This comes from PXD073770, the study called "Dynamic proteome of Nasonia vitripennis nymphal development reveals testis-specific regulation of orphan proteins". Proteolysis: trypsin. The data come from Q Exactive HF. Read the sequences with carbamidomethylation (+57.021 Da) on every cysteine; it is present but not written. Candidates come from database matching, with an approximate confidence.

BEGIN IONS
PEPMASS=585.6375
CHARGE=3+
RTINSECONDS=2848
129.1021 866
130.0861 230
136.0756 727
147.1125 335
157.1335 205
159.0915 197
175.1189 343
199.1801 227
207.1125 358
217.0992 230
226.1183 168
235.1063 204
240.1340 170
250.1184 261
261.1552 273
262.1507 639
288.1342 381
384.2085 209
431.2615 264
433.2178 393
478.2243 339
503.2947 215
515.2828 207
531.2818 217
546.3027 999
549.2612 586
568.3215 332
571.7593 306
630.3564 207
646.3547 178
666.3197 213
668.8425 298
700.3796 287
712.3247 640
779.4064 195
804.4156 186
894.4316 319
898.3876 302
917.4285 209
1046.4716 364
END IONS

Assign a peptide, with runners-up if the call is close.
* FSALHEFQNLHAVNK, near certain, 99%

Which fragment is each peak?
  129.1021 y1-H2O+
  288.1342 b3-H2O+
  207.1125 a2+
  147.1125 y1+
  568.3215 y5+
  668.8425 y11++
  261.1552 y2+
  431.2615 y4+
  217.0992 b2-H2O+
  130.0861 y1-NH3+
  235.1063 b2+
  804.4156 y14++
Probable co-eluting peptide: RFEIPGCGEYATDSR [z=3] - y1+ 175.1189, y2+ 262.1507, b3+ 433.2178, y4+ 478.2243, b4+ 546.3027, y5+ 549.2612, b6+ 700.3796, y6+ 712.3247, y8+ 898.3876, b8+ 917.4285, b9+ 1046.4716